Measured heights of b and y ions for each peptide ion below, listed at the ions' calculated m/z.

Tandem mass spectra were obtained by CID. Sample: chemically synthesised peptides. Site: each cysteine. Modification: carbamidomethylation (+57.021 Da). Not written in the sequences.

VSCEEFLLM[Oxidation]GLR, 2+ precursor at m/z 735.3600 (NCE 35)
288.203 6 y2
345.224 46 y3
347.138 3 b3
476.181 8 b4
492.260 66 y4
605.224 99 b5
642.310 61 y10++
685.826 18 y11++
718.428 55 y6
752.292 12 b6
865.376 100 b7
978.460 32 b8
994.539 39 y8
1123.582 24 y9
1125.495 44 b9
1182.517 9 b10
1283.612 5 y10
1295.601 33 b11
1370.644 2 y11

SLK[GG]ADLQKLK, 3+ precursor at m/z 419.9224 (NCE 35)
201.123 7 b2
260.197 2 y2
315.221 20 y5++
371.708 2 b6++
372.734 3 y6++
388.292 4 y3
408.253 23 y7++
443.261 5 b3
499.785 2 b8++
514.298 2 b4
516.350 6 y4
529.322 100 y8++
556.327 3 b9++
585.864 6 y9++
629.325 7 b5
744.461 1 y6

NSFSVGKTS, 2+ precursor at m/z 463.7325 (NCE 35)
202.082 25 b2
207.098 25 y2
246.145 3 y5++
335.193 14 y3
349.151 53 b3
360.687 5 b7++
363.195 8 y7++
392.214 67 y4
406.711 20 y8++
411.211 33 b8++
436.183 30 b4
491.282 27 y5
535.251 12 b5
578.314 100 y6
592.273 5 b6
720.367 36 b7
725.383 55 y7
812.415 3 y8
821.415 30 b8

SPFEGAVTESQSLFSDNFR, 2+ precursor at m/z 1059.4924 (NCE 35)
322.187 3 y2
332.160 3 b3
436.230 16 y3
461.203 6 b4
518.225 3 b5
551.257 12 y4
589.262 13 b6
600.786 2 y10++
638.289 54 y5
665.307 1 y11++
688.330 27 b7
715.831 1 y12++
765.365 2 y13++
785.358 71 y6
789.378 8 b8
800.884 1 y14++
829.394 2 y15++
893.916 6 y16++
898.442 22 y7
918.420 20 b9
967.450 16 y17++
985.474 46 y8
1005.452 11 b10
1015.976 10 y18++
1113.532 17 y9
1133.511 15 b11
1200.564 61 y10
1220.543 10 b12
1329.607 35 y11
1333.627 14 b13
1430.655 100 y12
1480.695 19 b14
1529.723 29 y13
1567.728 4 b15
1600.760 6 y14
1657.782 17 y15
1682.754 7 b16
1786.824 4 y16
1796.797 2 b17
1933.893 1 y17
1943.866 3 b18

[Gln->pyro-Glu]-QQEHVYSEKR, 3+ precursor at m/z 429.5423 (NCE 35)
152.111 4 y2++
175.119 21 y1
216.632 3 y3++
240.098 40 b2
260.148 29 y4++
303.214 56 y2
341.680 69 y5++
369.140 6 b3
384.669 2 b6++
391.214 59 y6++
432.257 12 y3
459.743 82 y7++
506.199 53 b4
519.289 100 y4
524.265 37 y8++
556.754 3 b9++
588.294 19 y9++
605.268 80 b5
682.352 35 y5
768.331 13 b6
781.420 10 y6
855.363 2 b7
984.406 4 b8

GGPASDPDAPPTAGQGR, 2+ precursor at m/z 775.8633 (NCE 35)
283.140 3 b4
360.199 1 y3
370.172 3 b5
392.209 2 y8++
417.220 10 y4
485.199 21 b6
488.258 5 y5
533.767 3 y11++
582.252 1 b7
589.305 2 y6
686.358 5 y7
697.279 8 b8
718.842 18 y15++
768.316 39 b9
783.411 73 y8
854.448 19 y9
865.369 2 b10
969.475 3 y10
1063.469 3 b12
1066.528 100 y11
1134.506 9 b13
1181.555 15 y12
1191.528 1 b14
1268.587 8 y13
1319.586 4 b15
1339.624 1 y14

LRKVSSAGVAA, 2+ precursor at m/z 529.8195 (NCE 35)
161.092 2 y2
270.192 7 b2
317.182 2 y4
336.214 4 b6++
371.732 7 b7++
388.219 6 y5
398.287 12 b3
400.243 7 b8++
449.777 100 b9++
473.277 4 y10++
475.251 1 y6
485.296 88 b10++
497.356 18 b4
562.283 1 y7
584.388 9 b5
671.420 11 b6
742.457 15 b7
789.446 4 y9
799.478 10 b8
898.547 17 b9